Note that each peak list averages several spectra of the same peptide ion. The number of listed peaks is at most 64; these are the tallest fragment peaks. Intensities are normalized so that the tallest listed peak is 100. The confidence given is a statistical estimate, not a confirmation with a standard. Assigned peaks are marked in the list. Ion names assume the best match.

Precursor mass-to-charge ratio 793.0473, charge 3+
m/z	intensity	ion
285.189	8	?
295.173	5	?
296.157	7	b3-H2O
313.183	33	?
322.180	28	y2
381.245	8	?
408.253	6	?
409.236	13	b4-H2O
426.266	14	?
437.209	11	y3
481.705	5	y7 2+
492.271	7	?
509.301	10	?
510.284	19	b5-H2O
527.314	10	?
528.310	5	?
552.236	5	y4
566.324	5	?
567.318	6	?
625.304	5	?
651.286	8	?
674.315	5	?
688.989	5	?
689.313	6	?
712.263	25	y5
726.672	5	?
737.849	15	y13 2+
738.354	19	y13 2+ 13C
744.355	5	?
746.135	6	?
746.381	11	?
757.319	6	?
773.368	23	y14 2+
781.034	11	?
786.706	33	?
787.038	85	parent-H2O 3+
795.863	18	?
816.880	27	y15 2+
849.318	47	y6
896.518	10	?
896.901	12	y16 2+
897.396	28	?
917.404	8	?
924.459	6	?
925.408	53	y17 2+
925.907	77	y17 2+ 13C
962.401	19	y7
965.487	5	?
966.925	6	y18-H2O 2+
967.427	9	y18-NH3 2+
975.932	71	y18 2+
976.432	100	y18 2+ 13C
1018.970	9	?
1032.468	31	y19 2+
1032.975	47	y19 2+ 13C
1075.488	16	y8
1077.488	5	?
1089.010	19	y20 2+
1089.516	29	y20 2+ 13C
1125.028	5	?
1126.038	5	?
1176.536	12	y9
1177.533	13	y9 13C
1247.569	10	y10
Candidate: Q(+0.98)ALLTGC(+57.02)SAGGLATLLHC(+57.02)DDFR
Reliability: 0.99
Modified residues: deamidation on Q1, carbamidomethylation on C7 and carbamidomethylation on C18
Elemental formula: C100H161N29O34S2
Residues whose order the peaks leave open: Q1-A2, G10-L12, F21-R22

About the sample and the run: Material from Zea mays was analysed. These are CID spectra.